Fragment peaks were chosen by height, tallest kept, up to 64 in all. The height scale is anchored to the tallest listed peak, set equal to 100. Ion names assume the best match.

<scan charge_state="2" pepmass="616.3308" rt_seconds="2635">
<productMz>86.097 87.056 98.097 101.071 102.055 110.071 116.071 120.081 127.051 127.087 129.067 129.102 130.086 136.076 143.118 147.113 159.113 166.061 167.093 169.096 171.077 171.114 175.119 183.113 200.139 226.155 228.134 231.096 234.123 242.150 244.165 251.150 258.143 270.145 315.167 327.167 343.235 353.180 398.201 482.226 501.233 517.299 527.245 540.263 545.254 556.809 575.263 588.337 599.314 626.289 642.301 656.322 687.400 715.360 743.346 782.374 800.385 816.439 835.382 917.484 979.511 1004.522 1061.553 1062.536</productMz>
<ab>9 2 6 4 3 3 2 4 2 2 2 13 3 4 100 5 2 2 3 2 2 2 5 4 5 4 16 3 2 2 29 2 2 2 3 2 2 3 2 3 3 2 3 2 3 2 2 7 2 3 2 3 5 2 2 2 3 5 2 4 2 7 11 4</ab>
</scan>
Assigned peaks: {"y1 +K": 147.113, "y2 +P": 244.165, "y3 +V": 343.235, "y5 +SS": 517.299, "y6 +A": 588.337, "y7 +V": 687.400, "y8 +E": 816.439, "y9 +T": 917.484, "y10 +S": 1004.522, "y11 +G": 1061.553, "b1 +[Carbamidomethyl]-L": 171.114, "b2 +G": 228.134, "b3 +S": 315.167, "b5 +TE": 545.254, "b7 +VA": 715.360, "y1-18": 129.102, "y1-17": 130.086, "y2-18": 226.155, "b4-18": 398.201, "b5-18": 527.245, "a1": 143.118, "a2": 200.139, "internal TE": 231.096, "internal VAS": 258.143, "immonium L/I": 86.097, "immonium E": 102.055}
Match: [Carbamidomethyl]-LGSTEVASSVPK
ID confidence: 0.90
Mods: carbamidomethylation on the N-terminus; Explained intensity: 72%; Backbone bonds with an ion: 10 of 11; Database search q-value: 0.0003; Protein match: YTH domain-containing family protein 2 (Ythdf2, Q91YT7); Species: Mus musculus; Measured neutral mass: 1230.647 Da; Order taken from the database: none

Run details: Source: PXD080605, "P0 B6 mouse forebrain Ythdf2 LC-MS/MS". The sample under study is from Mus musculus. The study identifies proteins that interact with the m6A reader Ythdf2 in newborn (P0) mouse forebrain, and asks how m6A loss changes these interactions. Forebrain lysates from Mettl14 Nestin-Cre conditional knockout and wild-type mice were immunoprecipitated with an anti-Ythdf2 antibody or with control IgG, and the bound proteins were analysed by LC-MS/MS. Sample conditions: strain: C57BL/6; material: forebrain; time: postnatal day 0; genotype: Mettl14 conditional knockout (Nestin-Cre); treatment: Ythdf2 antibody pull-down; extract: co-immunoprecipitation, in-gel digest. Cleavage enzyme: trypsin. Fragment spectra were generated by HCD and measured on Q Exactive Plus.